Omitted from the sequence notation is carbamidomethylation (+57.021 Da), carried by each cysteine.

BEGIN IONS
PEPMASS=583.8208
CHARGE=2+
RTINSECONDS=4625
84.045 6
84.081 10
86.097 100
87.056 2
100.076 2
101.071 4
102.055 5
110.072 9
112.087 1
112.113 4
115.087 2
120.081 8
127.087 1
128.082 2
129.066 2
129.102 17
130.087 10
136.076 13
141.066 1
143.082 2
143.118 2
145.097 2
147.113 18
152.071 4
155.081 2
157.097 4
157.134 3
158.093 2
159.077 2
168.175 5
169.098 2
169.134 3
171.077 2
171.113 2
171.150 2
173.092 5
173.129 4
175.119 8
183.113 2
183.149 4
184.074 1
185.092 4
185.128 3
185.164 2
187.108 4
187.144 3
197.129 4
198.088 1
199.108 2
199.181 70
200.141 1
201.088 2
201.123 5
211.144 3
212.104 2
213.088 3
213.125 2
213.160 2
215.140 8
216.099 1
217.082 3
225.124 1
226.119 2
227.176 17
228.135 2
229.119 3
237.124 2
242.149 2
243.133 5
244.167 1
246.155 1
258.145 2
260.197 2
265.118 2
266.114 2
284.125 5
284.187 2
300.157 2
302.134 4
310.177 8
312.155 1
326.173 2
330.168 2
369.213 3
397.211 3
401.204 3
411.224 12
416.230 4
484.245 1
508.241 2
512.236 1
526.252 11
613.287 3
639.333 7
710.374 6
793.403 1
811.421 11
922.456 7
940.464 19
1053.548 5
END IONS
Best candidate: IIETAIDTYK - 99%
PTMs: none; Calculated monoisotopic mass: 1165.6231 Da; Error: +3.4 ppm; Intensity explained: 73%; Bond coverage: 9 of 9; Protein's organism: Caenorhabditis elegans; Observed mass: 1165.627 Da
Assigned peaks:
m/z 147.113: y1
m/z 310.177: y2
m/z 411.224: y3
m/z 526.252: y4
m/z 639.333: y5
m/z 710.374: y6
m/z 811.421: y7
m/z 940.464: y8
m/z 1053.548: y9
m/z 227.176: b2
m/z 129.102: y1-H2O
m/z 130.087: y1-NH3
m/z 508.241: y4-H2O
m/z 793.403: y7-H2O
m/z 397.211: y7-H2O^2
m/z 922.456: y8-H2O
m/z 199.181: a2
m/z 145.097: internal TA-CO
m/z 155.081: internal TA-H2O
m/z 157.134: internal AI-CO
m/z 173.092: internal TA
m/z 185.128: internal AI
m/z 201.123: internal ID-CO
m/z 215.140: internal IE-CO
m/z 217.082: internal DT
m/z 225.124: internal IE-H2O
m/z 229.119: internal ID
m/z 237.124: internal TY-CO
m/z 243.133: internal IE
m/z 265.118: internal TY
m/z 284.125: internal ETA-H2O
m/z 300.157: internal AID
m/z 302.134: internal ETA
m/z 312.155: internal IDT-H2O
m/z 330.168: internal IDT
m/z 401.204: internal TAID
m/z 84.045: imm. E-H2O
m/z 84.081: imm. K-NH3
m/z 86.097: imm. L/I
m/z 102.055: imm. E
m/z 136.076: imm. Y

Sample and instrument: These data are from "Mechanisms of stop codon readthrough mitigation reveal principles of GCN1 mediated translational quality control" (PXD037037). Organisms in this study: Caenorhabditis elegans and Homo sapiens. Proteolytic enzyme: trypsin. Acquisition: HCD on Q Exactive HF.